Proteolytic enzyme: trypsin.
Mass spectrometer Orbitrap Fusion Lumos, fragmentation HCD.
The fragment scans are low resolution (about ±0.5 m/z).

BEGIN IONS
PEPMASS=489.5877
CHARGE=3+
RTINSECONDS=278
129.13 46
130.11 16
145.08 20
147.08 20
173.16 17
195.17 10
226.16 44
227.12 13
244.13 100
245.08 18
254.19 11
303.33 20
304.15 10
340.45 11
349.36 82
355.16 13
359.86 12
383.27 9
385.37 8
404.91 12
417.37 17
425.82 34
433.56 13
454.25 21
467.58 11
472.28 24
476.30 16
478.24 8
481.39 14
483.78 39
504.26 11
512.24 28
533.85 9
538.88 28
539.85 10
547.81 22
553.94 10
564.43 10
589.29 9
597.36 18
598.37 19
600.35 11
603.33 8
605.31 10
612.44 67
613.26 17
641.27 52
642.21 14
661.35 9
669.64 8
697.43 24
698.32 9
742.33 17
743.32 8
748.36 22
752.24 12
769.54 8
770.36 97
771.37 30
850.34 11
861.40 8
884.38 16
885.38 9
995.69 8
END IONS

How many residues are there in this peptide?
The peptide is 12 residues long.

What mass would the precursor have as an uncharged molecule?
The calculation (m/z − 1.00728) × 3 returns 1465.741 Da.

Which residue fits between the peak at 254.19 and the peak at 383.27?
It works out to 129.08, which fits glutamate (E) (residue mass 129.04).

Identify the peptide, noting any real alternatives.
1. RPEEEEPKVEPK (99%)

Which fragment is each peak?
| m/z | ion |
|---|---|
| 129.13 | a1 or y1-H2O |
| 147.08 | y1 |
| 226.16 | a2 or y2-H2O |
| 244.13 | y2 |
| 254.19 | b2 |
| 349.36 | y6²⁺ |
| 355.16 | a3 or y3-H2O |
| 383.27 | b3 |
| 454.25 | y4-H2O |
| 472.28 | y4 |
| 478.24 | y8²⁺ |
| 483.78 | p-H2O³⁺ |
| 512.24 | b4 |
| 538.88 | b9-H2O²⁺ |
| 547.81 | b9²⁺ |
| 600.35 | y5 |
| 603.33 | b10-H2O²⁺ |
| 612.44 | b10²⁺ |
| 641.27 | b5 |
| 642.21 | b5 M+1 |
| 697.43 | y6 |
| 698.32 | y6 M+1 |
| 770.36 | b6 |
| 771.37 | b6 M+1 |

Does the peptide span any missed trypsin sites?
1: after K8.